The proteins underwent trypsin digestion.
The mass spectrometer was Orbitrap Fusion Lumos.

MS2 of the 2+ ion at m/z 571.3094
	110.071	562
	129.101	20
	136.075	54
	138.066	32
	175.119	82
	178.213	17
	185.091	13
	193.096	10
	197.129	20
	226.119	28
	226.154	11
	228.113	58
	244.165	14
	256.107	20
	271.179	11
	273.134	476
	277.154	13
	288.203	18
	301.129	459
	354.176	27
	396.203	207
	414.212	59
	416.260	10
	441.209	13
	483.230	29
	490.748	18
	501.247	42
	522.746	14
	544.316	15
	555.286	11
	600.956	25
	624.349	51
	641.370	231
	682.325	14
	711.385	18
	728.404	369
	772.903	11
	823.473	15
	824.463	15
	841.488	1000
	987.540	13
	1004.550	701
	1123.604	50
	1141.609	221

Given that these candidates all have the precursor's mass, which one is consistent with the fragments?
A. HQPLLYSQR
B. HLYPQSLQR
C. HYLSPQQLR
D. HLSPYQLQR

Answer: C
Ion types: b and y; matched: 2 for A, 5 for B, 11 for C and 4 for D.

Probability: 99%
Peaks accounted for: 110.071 (imm. H); 136.075 (imm. Y); 175.119 (y1); 185.091 (int. SP); 226.119 (int. PQ); 271.179 (y2-NH3); 273.134 (a2); 277.154 (int. YL); 288.203 (y2); 301.129 (b2); 354.176 (int. PQQ); 396.203 (b3-H2O); 414.212 (b3); 416.260 (y3); 441.209 (int. SPQQ); 483.230 (b4-H2O); 501.247 (b4); 544.316 (y4); 624.349 (y5-NH3); 641.370 (y5); 728.404 (y6); 823.473 (y7-H2O); 824.463 (y7-NH3); 841.488 (y7); 1004.550 (y8); 1141.609 (prec)